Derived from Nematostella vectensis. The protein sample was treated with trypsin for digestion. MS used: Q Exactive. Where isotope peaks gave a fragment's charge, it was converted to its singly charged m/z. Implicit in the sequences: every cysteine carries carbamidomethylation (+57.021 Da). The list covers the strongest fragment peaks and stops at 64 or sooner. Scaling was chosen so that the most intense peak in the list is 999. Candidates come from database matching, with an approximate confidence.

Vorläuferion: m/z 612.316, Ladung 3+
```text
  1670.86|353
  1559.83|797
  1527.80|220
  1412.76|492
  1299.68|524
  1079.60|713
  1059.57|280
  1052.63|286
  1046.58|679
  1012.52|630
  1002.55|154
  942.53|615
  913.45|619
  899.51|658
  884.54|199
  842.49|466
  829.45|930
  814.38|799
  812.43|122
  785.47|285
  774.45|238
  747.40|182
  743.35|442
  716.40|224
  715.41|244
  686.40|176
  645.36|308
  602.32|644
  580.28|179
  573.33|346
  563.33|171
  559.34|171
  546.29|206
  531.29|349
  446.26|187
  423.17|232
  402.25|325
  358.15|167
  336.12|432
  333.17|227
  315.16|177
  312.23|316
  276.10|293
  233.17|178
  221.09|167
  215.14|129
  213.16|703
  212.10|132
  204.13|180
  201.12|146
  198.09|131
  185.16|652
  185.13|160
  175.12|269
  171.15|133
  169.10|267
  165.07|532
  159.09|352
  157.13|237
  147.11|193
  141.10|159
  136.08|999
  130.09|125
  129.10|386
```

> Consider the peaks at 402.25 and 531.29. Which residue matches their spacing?
Gap: 129.04 | Match: glutamate (E) | Residue mass: 129.04

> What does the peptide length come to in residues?
Residues: 16.

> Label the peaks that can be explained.
136.08 -> immonium Y | 175.12 -> y1 | 212.10 -> b2-CH4SO | 276.10 -> b2 | 358.15 -> internal-GYH | 402.25 -> y4 | 423.17 -> b3 | 531.29 -> y5 | 602.32 -> y6 | 715.41 -> y7 | 812.43 -> y8-NH3 | 829.45 -> y8 | 942.53 -> y9 | 1079.60 -> y10 | 1299.68 -> y12 | 1412.76 -> y13 | 1559.83 -> y14 | 1670.86 -> y15-NH3

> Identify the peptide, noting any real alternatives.
M(+15.99)QFLGYHLNIAEVGAR (99%)